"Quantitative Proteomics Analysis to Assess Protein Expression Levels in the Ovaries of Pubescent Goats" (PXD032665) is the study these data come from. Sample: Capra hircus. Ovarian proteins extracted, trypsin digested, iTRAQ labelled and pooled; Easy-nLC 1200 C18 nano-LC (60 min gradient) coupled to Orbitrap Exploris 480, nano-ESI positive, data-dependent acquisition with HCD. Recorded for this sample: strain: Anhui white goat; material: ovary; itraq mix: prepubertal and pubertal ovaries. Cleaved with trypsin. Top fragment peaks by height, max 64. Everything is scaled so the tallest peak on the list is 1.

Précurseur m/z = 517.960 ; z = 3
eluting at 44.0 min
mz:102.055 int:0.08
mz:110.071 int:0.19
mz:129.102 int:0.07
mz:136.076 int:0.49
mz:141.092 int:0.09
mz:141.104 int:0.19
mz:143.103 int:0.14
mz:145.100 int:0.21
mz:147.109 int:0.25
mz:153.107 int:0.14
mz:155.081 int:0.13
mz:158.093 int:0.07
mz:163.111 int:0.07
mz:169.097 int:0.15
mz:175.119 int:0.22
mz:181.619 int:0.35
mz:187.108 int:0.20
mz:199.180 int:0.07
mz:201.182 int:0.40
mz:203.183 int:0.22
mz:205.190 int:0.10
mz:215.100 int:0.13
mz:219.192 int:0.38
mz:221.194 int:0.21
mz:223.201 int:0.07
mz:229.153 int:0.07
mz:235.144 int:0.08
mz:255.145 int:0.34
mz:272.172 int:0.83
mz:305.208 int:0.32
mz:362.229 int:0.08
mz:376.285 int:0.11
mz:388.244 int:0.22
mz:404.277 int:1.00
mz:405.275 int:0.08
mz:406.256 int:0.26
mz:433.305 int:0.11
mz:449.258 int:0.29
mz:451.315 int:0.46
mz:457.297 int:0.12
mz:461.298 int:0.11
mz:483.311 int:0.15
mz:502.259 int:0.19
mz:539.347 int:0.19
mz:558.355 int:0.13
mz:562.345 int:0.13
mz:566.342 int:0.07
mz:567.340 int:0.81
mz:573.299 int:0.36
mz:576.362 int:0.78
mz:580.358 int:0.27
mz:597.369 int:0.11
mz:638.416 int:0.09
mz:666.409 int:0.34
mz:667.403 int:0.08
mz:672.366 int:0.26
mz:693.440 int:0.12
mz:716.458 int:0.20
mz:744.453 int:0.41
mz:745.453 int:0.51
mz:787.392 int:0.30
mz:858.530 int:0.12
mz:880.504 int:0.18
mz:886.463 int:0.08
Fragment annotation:
y1 +R 175.119
y2 +P 272.172
y4 +TE 502.259
y5 +A 573.299
y6 +V 672.366
y7 +D 787.392
y8 +V 886.463
b1 +(itraq8)-V 404.277
b2 +Y 567.340
b3 +V 666.409
b5 +VD 880.504
y1-NH3 158.093
y2-NH3 255.145
a1 376.285
a2 539.347
a3 638.416
imm E 102.055
imm Y 136.076
Candidate peptides:
1. (itraq8)-VYVVDVATEPR 99%
Mods: an iTRAQ 8-plex tag on the N-terminus
Chemical formula: C63[13C]7H114N17[15N]O21
Monoisotopic mass: 1550.8611 Da
Bonds covered: 9 of 10
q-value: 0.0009
Precursor neutral mass: 1550.858 Da
Order taken from the database: T8-E9